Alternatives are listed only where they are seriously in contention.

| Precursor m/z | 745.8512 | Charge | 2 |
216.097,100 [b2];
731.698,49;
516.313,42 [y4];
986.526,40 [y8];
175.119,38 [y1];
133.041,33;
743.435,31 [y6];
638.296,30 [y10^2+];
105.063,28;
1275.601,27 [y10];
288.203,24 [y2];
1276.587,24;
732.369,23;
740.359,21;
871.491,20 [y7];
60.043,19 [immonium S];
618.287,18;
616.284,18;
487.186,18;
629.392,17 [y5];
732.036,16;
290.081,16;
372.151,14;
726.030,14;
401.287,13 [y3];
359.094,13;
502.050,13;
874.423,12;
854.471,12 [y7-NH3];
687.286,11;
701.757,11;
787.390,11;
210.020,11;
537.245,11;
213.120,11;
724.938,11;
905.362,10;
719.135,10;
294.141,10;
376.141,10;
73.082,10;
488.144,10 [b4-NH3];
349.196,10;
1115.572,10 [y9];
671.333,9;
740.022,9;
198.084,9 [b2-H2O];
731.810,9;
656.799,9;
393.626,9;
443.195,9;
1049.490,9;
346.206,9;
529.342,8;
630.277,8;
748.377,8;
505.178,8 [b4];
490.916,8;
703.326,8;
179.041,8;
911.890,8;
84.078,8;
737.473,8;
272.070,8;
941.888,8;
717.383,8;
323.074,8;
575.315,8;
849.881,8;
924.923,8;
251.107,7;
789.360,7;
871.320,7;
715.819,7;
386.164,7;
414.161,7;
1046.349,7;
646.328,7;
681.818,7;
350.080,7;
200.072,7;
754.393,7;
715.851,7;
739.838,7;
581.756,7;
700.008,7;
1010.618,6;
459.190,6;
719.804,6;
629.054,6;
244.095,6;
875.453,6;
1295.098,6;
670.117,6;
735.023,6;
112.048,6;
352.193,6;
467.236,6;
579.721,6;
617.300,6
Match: SQC[+57.0215]EDQNIDLIR
P(correct): 0.99
Formula: C59H99N19O24S
Theoretical neutral mass: 1489.6831 Da
Mass error: +3.2 ppm
Share of listed intensity explained: 34%
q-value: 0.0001
Protein: Gamma-glutamylputrescine synthetase (glnA2, I3R584)
Position in protein: 9-20
Observed mass: 1489.688 Da

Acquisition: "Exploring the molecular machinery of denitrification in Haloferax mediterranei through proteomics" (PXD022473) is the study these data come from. In terms of species, the sample is from Haloferax mediterranei ATCC 33500. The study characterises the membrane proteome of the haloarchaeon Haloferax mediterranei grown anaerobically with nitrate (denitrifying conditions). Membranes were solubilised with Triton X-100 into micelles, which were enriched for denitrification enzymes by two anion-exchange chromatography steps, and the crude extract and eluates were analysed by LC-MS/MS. Sample conditions: strain: R-4 (ATCC 33500); material: membrane fraction (detergent micelles); genotype: wild type; treatment: anaerobic with 50 mM nitrate (denitrifying); time: 6 days anaerobic incubation; medium: 20% salt water with 0.5% yeast extract; extract: Triton X-100 solubilised membrane proteins; method: reversed-phase peptide LC, positive ESI QTOF, Auto MS/MS. Cleaved with trypsin. The data were collected using CID fragmentation.